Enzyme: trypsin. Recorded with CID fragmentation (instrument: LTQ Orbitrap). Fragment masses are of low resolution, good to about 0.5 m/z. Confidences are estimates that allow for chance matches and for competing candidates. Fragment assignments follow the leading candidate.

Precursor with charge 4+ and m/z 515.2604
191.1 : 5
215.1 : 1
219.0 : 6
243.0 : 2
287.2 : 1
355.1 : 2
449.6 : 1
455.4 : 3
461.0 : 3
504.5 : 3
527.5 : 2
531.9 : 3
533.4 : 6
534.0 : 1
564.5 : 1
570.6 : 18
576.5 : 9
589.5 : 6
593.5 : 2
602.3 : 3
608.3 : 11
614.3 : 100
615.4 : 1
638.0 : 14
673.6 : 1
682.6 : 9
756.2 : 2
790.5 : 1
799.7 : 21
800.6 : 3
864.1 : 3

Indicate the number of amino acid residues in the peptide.
The peptide is 18 residues long.

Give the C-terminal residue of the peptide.
Lysine (K)

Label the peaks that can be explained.
y10++ (531.9) | y11++ (589.5) | y12++ (682.6) | y12+++ (455.4) | y13++ (756.2) | y13+++ (504.5) | y14++ (799.7) | y14+++ (533.4) | y15++ (864.1) | y15+++ (576.5) | b2 (219.0) | b4 (461.0) | a2 (191.1) | y15-H2O+++ or y15-NH3+++ (570.6) | y16-H2O+++ or y16-NH3+++ (608.3) | y16+++ or y5-H2O (614.3) | y17+++ or b17+++ (638.0)

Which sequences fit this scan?
FALESFWDGKSSAEDLKK, probability 99%

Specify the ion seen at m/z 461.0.
Identity of m/z 461.0: b4 - the first 4 residues (FALE), charge 1+.

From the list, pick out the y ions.
y10, y11, y12, y13, y14 and y15.

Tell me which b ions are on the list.
b2 and b4.

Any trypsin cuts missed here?
The number of missed sites is 2: after K10 and K17.